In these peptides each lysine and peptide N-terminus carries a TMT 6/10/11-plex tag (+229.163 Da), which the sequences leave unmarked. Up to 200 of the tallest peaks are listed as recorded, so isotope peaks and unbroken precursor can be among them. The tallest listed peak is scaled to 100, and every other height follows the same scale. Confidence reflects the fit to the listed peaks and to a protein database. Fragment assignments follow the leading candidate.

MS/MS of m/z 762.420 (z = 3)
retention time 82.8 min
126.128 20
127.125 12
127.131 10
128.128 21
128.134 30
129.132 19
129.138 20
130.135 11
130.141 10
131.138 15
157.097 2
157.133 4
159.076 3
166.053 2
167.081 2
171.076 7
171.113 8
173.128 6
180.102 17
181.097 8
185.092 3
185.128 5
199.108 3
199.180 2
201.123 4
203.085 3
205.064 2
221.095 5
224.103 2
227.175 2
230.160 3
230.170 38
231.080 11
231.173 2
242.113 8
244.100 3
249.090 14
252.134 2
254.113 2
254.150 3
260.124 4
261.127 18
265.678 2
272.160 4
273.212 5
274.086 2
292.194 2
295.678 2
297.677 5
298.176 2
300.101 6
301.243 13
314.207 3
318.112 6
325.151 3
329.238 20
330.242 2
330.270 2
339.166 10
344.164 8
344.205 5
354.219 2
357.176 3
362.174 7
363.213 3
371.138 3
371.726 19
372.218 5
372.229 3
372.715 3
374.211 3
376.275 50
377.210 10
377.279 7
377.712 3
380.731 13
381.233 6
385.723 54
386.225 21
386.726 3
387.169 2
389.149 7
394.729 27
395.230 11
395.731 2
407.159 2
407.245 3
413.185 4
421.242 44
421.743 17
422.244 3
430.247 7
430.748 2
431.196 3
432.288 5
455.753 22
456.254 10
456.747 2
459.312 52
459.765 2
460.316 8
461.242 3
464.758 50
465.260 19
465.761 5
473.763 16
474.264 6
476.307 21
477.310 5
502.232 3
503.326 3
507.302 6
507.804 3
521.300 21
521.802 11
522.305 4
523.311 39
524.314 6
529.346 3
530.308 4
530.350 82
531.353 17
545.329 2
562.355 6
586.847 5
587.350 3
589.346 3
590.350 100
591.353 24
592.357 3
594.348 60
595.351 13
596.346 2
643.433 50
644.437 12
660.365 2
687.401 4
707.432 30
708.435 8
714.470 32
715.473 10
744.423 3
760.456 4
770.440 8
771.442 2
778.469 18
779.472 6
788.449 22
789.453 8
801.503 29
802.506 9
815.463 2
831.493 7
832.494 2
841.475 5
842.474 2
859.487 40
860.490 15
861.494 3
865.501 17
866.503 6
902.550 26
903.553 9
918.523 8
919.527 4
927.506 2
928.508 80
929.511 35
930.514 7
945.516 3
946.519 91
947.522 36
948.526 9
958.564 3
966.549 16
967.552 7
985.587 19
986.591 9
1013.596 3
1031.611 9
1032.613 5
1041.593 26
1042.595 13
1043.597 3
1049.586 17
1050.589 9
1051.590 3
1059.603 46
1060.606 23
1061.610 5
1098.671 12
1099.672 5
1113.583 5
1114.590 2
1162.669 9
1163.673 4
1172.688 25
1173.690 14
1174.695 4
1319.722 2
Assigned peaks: 376.275 y1+, 523.311 y2+, 594.348 y3+, 297.677 y3++, 707.432 y4+, 354.219 y4++, 778.469 y5+, 865.501 y6+, 966.549 y7+, 1113.583 y8+, 329.238 b1+, 476.307 b2+, 590.350 b3+, 687.401 b4+, 788.449 b5+, 859.487 b6+, 946.519 b7+, 1059.603 b8+, 1172.688 b9+, 1319.722 b10+, 459.312 y2-CH4SO+, 530.350 y3-CH4SO+, 265.678 y3-CH4SO++, 643.433 y4-CH4SO+, 714.470 y5-CH4SO+, 801.503 y6-CH4SO+, 902.550 y7-CH4SO+, 1049.586 y8-CH4SO+, 1162.669 y9-CH4SO+, 770.440 b5-H2O+, 841.475 b6-H2O+, 928.508 b7-H2O+, 1041.593 b8-H2O+, 301.243 a1+, 562.355 a3+, 760.456 a5+, 831.493 a6+, 918.523 a7+, 1031.611 a8+, 157.133 int AL-CO, 159.076 int AS, 171.113 int PT-CO, 173.128 int SI-CO, 181.097 int PT-H2O, 185.128 int AL, 199.108 int PT, 199.180 int II-CO, 201.123 int SI, 221.095 int M[Oxidation]T-CO, 227.175 int II, 231.080 int M[Oxidation]T-H2O, 242.113 int TAS-H2O, 249.090 int M[Oxidation]T, 254.150 int ASI-H2O, 260.124 int TAS, 261.127 int IM[Oxidation], 272.160 int ASI, 314.207 int SII, 344.164 int IM[Oxidation]T-H2O, 357.176 int PTAS, 362.174 int IM[Oxidation]T, 374.211 int IIM[Oxidation], 407.159 int M[Oxidation]TSA, 461.242 int SIIM[Oxidation], 230.170 tag ion, 126.128 reporter ion, 127.125 reporter ion, 127.131 reporter ion, 128.128 reporter ion, 128.134 reporter ion, 129.132 reporter ion, 129.138 reporter ion, 130.135 reporter ion, 130.141 reporter ion, 131.138 reporter ion, 231.173 tag ion 13C, 298.176 y3++ 13C, 330.242 b1+ 13C, 377.279 y1+ 13C, 460.316 y2-CH4SO+ 13C, 477.310 b2+ 13C, 524.314 y2+ 13C, 531.353 y3-CH4SO+ 13C, 591.353 b3+ 13C, 592.357 b3+ 13C2, 595.351 y3+ 13C, 644.437 y4-CH4SO+ 13C, 708.435 y4+ 13C, 715.473 y5-CH4SO+ 13C, 771.442 b5-H2O+ 13C, 779.472 y5+ 13C, 789.453 b5+ 13C, 802.506 y6-CH4SO+ 13C, 832.494 a6+ 13C, 842.474 b6-H2O+ 13C, 860.490 b6+ 13C, 861.494 b6+ 13C2, 866.503 y6+ 13C, 903.553 y7-CH4SO+ 13C, 919.527 a7+ 13C, 929.511 b7-H2O+ 13C, 930.514 b7-H2O+ 13C2, 947.522 b7+ 13C, 948.526 b7+ 13C2, 967.552 y7+ 13C, 1032.613 a8+ 13C, 1042.595 b8-H2O+ 13C, 1043.597 b8-H2O+ 13C2, 1050.589 y8-CH4SO+ 13C, 1051.590 y8-CH4SO+ 13C2, 1060.606 b8+ 13C, 1061.610 b8+ 13C2, 1114.590 y8+ 13C, 1163.673 y9-CH4SO+ 13C, 1173.690 b9+ 13C, 1174.695 b9+ 13C2
Peptide call: VFNPTASIIM[Oxidation]TSALAM[Oxidation]K, probability 99%
Modified residues: oxidation on M10 and oxidation on M16
Chemical formula: C96[13C]8H175N21[15N]2O29S2
Calculated monoisotopic mass: 2284.2577 Da
Matched intensity: 74%
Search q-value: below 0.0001
Residues the ladder does not order: none

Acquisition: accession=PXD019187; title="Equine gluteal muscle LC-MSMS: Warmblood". In terms of species, the sample is from Equus caballus. Sample conditions: strain: Warmblood; material: gluteus medius muscle; mixed groups: myofibrillar myopathy and control horses in one TMT10 set; extract: RIPA buffer protein extract, tryptic peptides. The digestion used trypsin. The instrument used was Q Exactive HF.